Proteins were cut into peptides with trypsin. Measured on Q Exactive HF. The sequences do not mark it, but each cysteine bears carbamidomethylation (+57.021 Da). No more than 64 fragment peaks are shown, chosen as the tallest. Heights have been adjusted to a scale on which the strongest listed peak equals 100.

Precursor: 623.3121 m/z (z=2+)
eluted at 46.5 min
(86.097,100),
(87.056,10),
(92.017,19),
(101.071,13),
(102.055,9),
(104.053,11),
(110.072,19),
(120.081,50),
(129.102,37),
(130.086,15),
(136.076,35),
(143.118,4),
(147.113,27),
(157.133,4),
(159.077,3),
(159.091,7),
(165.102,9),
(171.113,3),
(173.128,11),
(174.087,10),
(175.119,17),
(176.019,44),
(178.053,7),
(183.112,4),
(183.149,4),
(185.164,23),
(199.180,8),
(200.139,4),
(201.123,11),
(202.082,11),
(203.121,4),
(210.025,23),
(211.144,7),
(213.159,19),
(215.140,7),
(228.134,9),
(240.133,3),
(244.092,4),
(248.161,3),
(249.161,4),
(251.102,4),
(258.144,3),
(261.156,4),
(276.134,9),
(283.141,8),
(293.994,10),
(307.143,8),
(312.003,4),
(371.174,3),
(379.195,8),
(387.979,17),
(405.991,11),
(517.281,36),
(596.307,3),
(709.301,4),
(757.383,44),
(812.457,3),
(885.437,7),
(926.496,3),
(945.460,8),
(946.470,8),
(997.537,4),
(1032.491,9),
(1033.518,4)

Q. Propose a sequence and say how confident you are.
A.
- NSVDEALPLCK (confidence 99%)

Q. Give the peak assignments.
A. 86.097 (immonium L/I) | 87.056 (a1) | 102.055 (immonium E) | 129.102 (y1-H2O) | 130.086 (y1-NH3) | 147.113 (y1) | 174.087 (a2) | 202.082 (b2) | 283.141 (b3-H2O) | 307.143 (y2) | 371.174 (int(PLC)) | 517.281 (y4)

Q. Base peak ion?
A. The ion immonium L/I accounts for m/z 86.097: the immonium ion of leucine or isoleucine.

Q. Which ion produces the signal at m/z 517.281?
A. The annotation at m/z 517.281 is y4, which stands for the last 4 residues (PLCK), charge 1+.

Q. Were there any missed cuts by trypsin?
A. There are none.

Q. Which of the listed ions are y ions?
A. y1, y2 and y4.